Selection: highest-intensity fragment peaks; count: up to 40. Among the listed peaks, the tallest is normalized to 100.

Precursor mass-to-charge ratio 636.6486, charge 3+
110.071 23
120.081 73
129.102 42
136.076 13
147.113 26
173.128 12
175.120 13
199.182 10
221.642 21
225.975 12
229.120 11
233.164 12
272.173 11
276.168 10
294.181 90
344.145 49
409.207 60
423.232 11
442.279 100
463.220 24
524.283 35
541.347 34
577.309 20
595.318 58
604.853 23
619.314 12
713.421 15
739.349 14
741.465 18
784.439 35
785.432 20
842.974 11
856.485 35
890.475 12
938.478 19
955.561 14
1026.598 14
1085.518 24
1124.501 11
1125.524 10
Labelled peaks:
110.071  imm(H)
120.081  imm(F)
175.120  y1+
276.168  y2+
423.232  y3+
524.283  y4+
577.309  b6-H2O+
595.318  b6+
784.439  y6+
1085.518  y9+
1124.501  b11+
Call: IHGSSIPMDGEFLTFTR
Estimated confidence: high, 90%
Modified residues: none
Precursor mass error: -0.4 ppm
Cleavages seen: 7 of 16
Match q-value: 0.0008
Precursor neutral mass: 1906.924 Da

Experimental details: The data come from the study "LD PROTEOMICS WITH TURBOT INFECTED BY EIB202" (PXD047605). The sample is from Scophthalmus maximus. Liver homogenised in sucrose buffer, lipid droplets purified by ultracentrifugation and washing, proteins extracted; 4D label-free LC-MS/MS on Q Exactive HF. Sample details: material: liver lipid droplets; time: 48 hours post-injection; treatment: PBS injection (control). The proteins were cleaved with trypsin. MS instrument: Q Exactive HF | fragmentation: HCD.